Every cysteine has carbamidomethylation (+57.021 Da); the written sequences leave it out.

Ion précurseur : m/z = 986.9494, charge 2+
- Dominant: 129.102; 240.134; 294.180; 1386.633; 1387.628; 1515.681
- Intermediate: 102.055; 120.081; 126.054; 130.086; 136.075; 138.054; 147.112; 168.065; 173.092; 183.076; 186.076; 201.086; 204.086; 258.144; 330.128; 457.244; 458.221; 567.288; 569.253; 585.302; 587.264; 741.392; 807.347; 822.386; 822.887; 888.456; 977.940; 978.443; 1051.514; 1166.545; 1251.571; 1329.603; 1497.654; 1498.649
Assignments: y1 +K 147.112; y2 +F 294.180; y3 +Y 457.244; y4 +Q 585.302; y6 +GV 741.392; y7 +F 888.456; y8 +Y 1051.514; y9 +D 1166.545; y10 +Y 1329.603; y11 +G 1386.633; y12 +Q(deam) 1515.681; y13++ +K 822.386; b2 +EA 201.086; b3 +E 330.128; b4 +K 458.221; b5 +Q(deam) 587.264; b7 +GY 807.347; y1-H2O 129.102; y1-NH3 130.086; y4-H2O 567.288; y12-H2O 1497.654; b2-H2O 183.076; b5-H2O 569.253; b13-H2O 1498.649; a1 102.055; a2 173.092; precursor-H2O++ 977.940; precursor-NH3++ 978.443; int(EK-H2O) 240.134; int(EK) 258.144; immonium F 120.081; immonium Y 136.075; y13++ isotope 822.887; y11 isotope 1387.628
Putative peptide: EAEKQ(deam)GYDYFGVQYFK (99%)
Explained intensity: 88% | Backbone bonds with an ion: 13 of 15 | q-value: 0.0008 | Source protein: Hemicentin-1-like (LOC116296164, A0A6P8I5H0) | Residues: 61-76 | Residues whose order the peaks leave open: E1-A2, G11-V12

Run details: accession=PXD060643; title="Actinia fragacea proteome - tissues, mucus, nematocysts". The biological source of the sample is Actinia fragacea. The sample: material: nematocysts; extract: SDT buffer protein extract, trypsin digest. Enzyme: trypsin. Instrument of acquisition: Q Exactive HF.